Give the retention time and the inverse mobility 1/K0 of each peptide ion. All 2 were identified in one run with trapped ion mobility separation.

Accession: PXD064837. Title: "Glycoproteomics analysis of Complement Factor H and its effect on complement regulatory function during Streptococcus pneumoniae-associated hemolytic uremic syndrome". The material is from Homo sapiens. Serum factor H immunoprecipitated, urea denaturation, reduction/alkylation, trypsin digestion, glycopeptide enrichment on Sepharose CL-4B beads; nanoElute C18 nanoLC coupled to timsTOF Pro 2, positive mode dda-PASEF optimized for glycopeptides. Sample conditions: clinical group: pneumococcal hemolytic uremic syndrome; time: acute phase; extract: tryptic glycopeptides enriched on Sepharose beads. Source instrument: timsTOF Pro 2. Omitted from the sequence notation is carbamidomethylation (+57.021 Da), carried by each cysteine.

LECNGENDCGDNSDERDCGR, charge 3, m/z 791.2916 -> 1/K0 0.895, RT 4.2 min
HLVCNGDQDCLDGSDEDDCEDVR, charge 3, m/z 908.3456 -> 1/K0 0.946, RT 7.9 min